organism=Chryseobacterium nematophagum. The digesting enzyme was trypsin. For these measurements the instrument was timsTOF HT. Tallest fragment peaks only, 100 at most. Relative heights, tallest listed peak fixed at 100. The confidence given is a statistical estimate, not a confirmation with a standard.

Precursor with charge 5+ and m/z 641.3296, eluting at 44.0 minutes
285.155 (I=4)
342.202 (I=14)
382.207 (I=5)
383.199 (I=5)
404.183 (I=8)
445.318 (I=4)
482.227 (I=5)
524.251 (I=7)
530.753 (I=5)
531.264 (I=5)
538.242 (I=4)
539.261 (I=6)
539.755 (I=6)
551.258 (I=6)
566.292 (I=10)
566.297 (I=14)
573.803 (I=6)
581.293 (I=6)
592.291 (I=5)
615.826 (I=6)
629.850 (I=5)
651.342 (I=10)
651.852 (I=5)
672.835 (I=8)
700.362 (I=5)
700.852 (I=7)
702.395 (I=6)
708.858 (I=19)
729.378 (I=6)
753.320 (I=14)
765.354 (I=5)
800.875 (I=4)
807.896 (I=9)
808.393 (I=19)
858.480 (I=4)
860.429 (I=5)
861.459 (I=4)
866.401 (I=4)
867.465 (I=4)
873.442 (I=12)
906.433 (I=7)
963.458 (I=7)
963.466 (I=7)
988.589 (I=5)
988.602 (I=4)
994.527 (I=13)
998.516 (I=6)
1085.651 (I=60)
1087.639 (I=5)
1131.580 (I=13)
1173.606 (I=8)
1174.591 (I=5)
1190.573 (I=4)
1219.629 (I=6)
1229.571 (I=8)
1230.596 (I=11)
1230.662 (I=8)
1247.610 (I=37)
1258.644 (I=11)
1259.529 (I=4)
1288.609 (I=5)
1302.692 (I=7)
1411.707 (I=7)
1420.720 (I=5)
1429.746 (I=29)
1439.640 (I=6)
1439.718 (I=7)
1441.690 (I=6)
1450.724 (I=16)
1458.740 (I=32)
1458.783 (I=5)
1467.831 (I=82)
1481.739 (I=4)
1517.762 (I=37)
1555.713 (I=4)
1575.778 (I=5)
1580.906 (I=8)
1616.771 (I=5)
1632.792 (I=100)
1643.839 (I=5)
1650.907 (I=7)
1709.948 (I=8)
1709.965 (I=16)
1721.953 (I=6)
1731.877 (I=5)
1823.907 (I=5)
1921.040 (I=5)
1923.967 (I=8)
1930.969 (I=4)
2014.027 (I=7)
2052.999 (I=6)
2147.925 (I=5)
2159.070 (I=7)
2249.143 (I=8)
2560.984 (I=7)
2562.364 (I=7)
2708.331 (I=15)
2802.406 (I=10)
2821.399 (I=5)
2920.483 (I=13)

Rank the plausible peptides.
  IGNPLDETNHVGPLIDTDAVHQYEEAVKK - very high, 99%

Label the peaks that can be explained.
y4	445.318
y8	994.527
y9	1131.580
y9^2	566.292
y10	1230.662
y10^2	615.826
y11^2	651.342
y12^2	708.858
y13	1517.762
y14	1632.792
y15^2	873.442
y20	2249.143
y24	2708.331
y25	2821.399
b3	285.155
b4	382.207
b11	1190.573
b12	1247.610
b13^2	672.835
b14^2	729.378
y14-18^2	807.896
y14-17^2	808.393
y18-17^2	998.516
y21-17^2	1173.606
y26-18^2	1450.724
b12-18	1229.571
b12-17	1230.596
b14-18	1439.718
int LID	342.202

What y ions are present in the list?
y4, y8, y9, y10, y11, y12, y13, y14, y15, y20, y24 and y25.

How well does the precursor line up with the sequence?
By calculation the m/z is 641.3261, which means an error of +5.4 ppm.

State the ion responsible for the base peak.
The signal at m/z 1632.792 corresponds to y14, namely the last 14 residues (DTDAVHQYEEAVKK), charge 1+.

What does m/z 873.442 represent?
The signal at m/z 873.442 is annotated y15^2: the last 15 residues (IDTDAVHQYEEAVKK), charge 2+.